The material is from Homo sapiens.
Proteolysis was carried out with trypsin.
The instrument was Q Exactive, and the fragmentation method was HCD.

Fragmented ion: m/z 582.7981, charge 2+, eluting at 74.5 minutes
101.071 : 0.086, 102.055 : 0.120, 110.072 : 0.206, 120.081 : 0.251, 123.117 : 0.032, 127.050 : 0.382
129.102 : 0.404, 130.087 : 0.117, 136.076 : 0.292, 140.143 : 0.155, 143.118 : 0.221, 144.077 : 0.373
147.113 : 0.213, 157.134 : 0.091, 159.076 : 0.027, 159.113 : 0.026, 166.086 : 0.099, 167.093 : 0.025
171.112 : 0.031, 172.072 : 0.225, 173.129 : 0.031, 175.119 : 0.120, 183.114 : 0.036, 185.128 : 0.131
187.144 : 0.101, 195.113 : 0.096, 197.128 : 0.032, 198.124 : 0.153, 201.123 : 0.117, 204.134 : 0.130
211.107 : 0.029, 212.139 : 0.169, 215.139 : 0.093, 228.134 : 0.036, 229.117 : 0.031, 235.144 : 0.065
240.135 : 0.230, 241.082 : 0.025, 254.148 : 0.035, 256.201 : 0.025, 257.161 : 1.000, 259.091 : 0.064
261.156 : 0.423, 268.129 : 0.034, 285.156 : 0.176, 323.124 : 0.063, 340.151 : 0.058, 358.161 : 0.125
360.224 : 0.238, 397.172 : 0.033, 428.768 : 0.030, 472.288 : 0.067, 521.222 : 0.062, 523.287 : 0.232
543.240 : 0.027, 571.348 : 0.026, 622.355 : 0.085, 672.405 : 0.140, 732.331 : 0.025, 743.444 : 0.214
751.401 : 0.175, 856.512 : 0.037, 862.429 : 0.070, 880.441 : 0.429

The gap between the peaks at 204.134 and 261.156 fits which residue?
The gap amounts to 57.022; the matching residue is glycine (G) at residue mass 57.021.

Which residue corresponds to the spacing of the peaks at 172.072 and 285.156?
Observed 113.084, residue mass 113.084, matched to leucine or isoleucine (L/I).

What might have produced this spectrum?
  [+57.0215]-NIEEVYVGGK [good, 85%]

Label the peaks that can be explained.
257.161 (a2), 880.441 (y8), 261.156 (y3), 129.102 (y1-18), 144.077 (a1), 136.076 (immonium Y), 360.224 (y4), 523.287 (y5), 172.072 (b1), 147.113 (y1), 285.156 (b2), 751.401 (y7), 204.134 (y2), 358.161 (internal EEV), 102.055 (immonium E), 201.123 (internal EV-28), 130.087 (y1-17), 622.355 (y6), 862.429 (y8-18), 259.091 (internal EE), 521.222 (internal EEVY), 340.151 (internal EEV-18), 268.129 (b2-17), 397.172 (b3-17), 229.117 (internal EV), 211.107 (internal EV-18), 543.240 (b4), 241.082 (internal EE-18)

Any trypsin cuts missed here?
No, none.